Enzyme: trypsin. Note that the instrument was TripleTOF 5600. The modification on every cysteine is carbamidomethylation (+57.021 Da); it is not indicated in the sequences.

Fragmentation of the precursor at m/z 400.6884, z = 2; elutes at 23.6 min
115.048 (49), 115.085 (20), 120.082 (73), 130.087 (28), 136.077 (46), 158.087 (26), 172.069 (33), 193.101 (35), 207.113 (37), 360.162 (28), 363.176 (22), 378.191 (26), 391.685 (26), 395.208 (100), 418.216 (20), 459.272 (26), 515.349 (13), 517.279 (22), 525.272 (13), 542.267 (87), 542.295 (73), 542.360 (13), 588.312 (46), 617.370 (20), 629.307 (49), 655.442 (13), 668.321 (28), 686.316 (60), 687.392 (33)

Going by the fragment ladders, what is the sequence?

The precursor, m/z 400.6884 with charge state 2+, has neutral mass 799.362 Da.

y fragments, read from the C-terminus, starting with one water and one proton (19.018):
y(n) 395.208: +376.190 = an open gap
y(n) 542.267: +147.059 = F
y(n) 629.307: +87.040 = S
y(n) 686.316: +57.009 = G
Gap from the last y ion to MH+: 114.05 = maybe N, or G + G

b ladder (N-terminus first), start = proton (1.007):
b(n) 115.048: +114.041 = maybe N, or G + G
b(n) 172.069: +57.021 = G

These singly charged ions give only part of the sequence: <114.041>GSF<376.190>.

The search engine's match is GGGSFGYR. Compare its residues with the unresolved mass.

The gap of 114.041 is GG, calculated 114.043.
The gap of 376.190 is GYR, calculated 376.186.
Its calculated mass is 799.361 Da, and the precursor gives 799.362.

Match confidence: confident, 98%
Peak labels: b2 (115.05); immonium F (120.08); immonium Y (136.08); b3 (172.07); y7-H2O 2+ (363.18); precursor-H2O 2+ (391.69); y3 (395.21); y4 (542.27); y5 (629.31); y6-H2O (668.32); y6 (686.32)